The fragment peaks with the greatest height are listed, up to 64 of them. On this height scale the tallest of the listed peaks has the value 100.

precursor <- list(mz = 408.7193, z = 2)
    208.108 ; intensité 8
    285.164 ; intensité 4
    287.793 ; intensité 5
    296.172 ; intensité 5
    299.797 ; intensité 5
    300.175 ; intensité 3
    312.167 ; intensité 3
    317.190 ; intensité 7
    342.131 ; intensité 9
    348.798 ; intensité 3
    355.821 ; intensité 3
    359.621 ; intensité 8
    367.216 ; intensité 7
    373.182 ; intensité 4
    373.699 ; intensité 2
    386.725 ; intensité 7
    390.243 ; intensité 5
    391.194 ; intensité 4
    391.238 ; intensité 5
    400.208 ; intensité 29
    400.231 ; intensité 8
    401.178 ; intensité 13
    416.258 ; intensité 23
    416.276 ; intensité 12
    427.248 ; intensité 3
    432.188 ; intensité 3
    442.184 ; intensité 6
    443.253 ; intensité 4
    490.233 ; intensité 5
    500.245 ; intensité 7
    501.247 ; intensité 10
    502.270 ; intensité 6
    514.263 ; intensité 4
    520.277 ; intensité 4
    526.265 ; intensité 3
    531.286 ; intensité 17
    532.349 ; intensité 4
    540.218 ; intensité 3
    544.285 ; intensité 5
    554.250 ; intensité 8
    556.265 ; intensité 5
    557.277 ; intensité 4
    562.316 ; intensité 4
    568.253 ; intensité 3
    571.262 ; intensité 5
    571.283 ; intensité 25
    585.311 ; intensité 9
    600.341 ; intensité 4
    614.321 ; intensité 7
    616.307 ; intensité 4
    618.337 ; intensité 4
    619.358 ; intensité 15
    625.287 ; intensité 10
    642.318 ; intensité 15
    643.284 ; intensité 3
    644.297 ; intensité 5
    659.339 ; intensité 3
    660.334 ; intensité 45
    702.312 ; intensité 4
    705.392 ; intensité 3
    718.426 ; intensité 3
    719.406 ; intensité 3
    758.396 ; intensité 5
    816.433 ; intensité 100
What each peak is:
y3 +AAR 317.190
y4 +V 416.258
y5 +D 531.286
y6 +E 660.334
b3 +RED 401.178
b4 +V 500.245
b5 +A 571.283
b6 +A 642.318
y5-NH3 514.263
b5-NH3 554.250
b6-NH3 625.287
a3 373.182
a6 614.321
prec-NH3++ 400.208
prec 816.433
Call: REDVAAR
Match confidence: near certain, 99%
PTMs: none; Formula: C32H57N13O12; Theoretical neutral mass: 815.4250 Da; Precursor mass error: -1.1 ppm; From protein: Indole-3-glycerol phosphate synthase (trpC, B8GWP9); Position in protein: 13-19; Species: Caulobacter vibrioides; Neutral mass: 815.424 Da; Stretches of unproven order: none

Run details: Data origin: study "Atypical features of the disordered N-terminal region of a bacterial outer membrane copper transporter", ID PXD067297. Origin (species): Caulobacter vibrioides NA1000. Sample conditions: strain: NA1000; medium: PYE. Cleaved with trypsin. Mass spectrometer: timsTOF Pro.